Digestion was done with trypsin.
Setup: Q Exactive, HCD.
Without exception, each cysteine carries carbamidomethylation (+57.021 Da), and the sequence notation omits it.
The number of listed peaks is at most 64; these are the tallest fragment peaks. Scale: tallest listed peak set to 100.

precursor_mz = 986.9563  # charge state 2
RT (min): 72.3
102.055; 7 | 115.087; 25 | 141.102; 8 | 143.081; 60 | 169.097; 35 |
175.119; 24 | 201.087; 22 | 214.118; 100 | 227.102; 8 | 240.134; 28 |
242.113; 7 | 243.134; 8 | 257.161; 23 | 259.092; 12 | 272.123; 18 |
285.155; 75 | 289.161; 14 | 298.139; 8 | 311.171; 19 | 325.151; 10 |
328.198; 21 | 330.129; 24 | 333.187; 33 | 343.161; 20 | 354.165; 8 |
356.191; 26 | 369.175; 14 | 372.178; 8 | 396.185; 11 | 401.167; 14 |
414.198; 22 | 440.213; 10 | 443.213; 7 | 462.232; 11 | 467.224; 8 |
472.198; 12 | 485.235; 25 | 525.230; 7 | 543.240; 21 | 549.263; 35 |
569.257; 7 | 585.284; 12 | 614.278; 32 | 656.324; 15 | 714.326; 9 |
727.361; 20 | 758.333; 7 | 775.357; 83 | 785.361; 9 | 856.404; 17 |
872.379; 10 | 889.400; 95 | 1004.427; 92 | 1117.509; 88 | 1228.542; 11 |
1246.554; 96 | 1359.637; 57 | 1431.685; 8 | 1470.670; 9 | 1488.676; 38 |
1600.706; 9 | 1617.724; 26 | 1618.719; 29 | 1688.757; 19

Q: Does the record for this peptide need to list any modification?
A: None to report.

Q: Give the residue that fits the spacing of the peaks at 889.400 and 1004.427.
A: It works out to 115.027, which fits aspartate (D) (residue mass 115.027).

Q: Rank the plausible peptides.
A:
1) AAAAAEELELDNPESESAR | 99%

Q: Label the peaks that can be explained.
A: 102.055 is immonium E, 115.087 is a2, 143.081 is b2, 175.119 is y1, 201.087 is internal AE, 214.118 is b3, 227.102 is internal PE, 243.134 is internal EL, 257.161 is a4, 259.092 is internal EE, 272.123 is internal AAE, 285.155 is b4, 328.198 is a5, 330.129 is internal AEE, 333.187 is y3, 343.161 is internal LDN, 354.165 is internal EEL-H2O, 356.191 is b5, 372.178 is internal EEL, 401.167 is internal AAEE, 440.213 is internal LDNP, 443.213 is internal AEEL, 462.232 is y4, 467.224 is b6-H2O, 485.235 is b6, 549.263 is y5, 614.278 is b7, 727.361 is b8, 758.333 is y7-NH3, 775.357 is y7, 856.404 is b9, 872.379 is y8-NH3, 889.400 is y8, 1004.427 is y9, 1117.509 is y10, 1228.542 is y11-H2O, 1246.554 is y11, 1359.637 is y12, 1470.670 is y13-H2O, 1488.676 is y13, 1600.706 is y14-NH3, 1617.724 is y14, 1618.719 is y14 M+1, 1688.757 is y15